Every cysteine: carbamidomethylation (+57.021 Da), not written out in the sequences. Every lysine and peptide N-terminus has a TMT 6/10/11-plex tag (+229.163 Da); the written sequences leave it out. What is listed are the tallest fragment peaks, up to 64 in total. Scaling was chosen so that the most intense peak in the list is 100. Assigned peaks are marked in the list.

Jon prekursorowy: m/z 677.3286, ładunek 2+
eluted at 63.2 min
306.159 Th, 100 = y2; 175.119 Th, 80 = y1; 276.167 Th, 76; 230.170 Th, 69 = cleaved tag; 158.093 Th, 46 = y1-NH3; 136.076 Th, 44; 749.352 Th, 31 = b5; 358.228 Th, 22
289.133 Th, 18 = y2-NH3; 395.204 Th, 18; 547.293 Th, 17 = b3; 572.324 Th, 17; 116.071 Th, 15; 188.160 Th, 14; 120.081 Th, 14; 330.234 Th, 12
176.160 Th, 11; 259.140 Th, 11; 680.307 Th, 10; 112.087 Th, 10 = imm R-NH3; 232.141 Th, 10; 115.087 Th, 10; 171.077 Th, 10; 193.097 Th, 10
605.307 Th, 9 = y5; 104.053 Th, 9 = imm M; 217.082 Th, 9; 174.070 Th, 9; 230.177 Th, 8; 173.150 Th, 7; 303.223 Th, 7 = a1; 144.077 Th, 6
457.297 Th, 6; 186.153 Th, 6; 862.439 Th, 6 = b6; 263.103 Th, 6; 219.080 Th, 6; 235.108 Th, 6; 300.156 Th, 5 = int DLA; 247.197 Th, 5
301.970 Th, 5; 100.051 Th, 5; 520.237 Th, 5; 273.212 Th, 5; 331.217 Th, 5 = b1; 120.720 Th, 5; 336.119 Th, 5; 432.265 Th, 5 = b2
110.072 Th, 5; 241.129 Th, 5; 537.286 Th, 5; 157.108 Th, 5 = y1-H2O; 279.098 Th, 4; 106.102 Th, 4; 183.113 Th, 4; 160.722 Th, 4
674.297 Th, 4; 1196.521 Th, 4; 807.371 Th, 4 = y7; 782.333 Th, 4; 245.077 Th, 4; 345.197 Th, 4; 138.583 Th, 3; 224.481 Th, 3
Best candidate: TTDSDLADMR
Estimated probability: 99%
Other possibilities: none
PTMs: only the fixed ones; Chemical formula: C51[13C]4H93N14[15N]O22S; Monoisotopic mass: 1352.6445 Da; Bond coverage: 7 of 9; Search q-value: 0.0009; Organism: Drosophila melanogaster; Precursor neutral mass: 1352.643 Da; Residues the ladder does not order: S4-D5, A7-D8

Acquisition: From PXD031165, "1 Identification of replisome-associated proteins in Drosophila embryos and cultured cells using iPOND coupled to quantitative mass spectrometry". Sample origin: Drosophila melanogaster. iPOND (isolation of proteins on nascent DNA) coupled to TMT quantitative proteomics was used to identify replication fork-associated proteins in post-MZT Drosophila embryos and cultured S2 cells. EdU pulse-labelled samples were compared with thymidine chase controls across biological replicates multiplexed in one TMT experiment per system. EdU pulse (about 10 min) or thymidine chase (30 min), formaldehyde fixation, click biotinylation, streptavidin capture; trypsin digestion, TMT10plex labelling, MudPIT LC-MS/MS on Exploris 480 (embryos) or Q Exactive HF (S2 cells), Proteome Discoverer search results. Conditions of this sample: material: whole embryos; time: 3-5 h after egg laying (post-MZT); extract: iPOND streptavidin pull-down of EdU-labelled nascent chromatin; multiplexed conditions: EdU pulse and thymidine chase replicates. The peptides result from digestion with trypsin. Fragmentation: HCD.